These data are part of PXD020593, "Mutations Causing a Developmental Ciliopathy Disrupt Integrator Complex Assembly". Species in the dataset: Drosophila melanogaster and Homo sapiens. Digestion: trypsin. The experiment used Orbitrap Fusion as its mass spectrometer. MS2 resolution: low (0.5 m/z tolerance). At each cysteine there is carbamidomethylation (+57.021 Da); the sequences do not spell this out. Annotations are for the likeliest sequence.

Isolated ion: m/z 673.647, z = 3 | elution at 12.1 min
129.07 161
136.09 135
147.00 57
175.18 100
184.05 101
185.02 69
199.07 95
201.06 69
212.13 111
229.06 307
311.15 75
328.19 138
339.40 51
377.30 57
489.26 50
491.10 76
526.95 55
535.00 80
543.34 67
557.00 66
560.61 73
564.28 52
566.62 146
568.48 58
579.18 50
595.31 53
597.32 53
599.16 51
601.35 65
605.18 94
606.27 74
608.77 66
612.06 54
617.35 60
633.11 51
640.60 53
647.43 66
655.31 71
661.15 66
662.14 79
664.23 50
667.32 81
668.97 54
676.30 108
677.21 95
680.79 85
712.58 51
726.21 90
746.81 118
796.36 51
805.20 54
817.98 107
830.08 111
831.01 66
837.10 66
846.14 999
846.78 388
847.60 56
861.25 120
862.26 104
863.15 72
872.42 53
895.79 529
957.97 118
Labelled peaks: {"y1": 175.18, "y3": 377.30, "y4": 491.10, "y8": 805.20, "y16++": 817.98, "y17++": 846.14, "y18++": 895.79, "b2": 229.06, "b6": 655.31, "b2-NH3": 212.13, "b3-NH3": 311.15, "a2": 201.06, "b3 or b6++": 328.19, "imm Y": 136.09}
Best hit: NNVGNRPGQGYGGAAN(+0.98)NAMR
Match confidence: moderate, 65%
Not ruled out: NNVGNRPGQGYGGAANN(+0.98)AMR (very low, 15%); NNVGNRPGQ(+0.98)GYGGAANNAMR (very low, 5%)
Protein: U6 snRNA-associated Sm-like protein LSm4 (CG5356, Q9VKW8)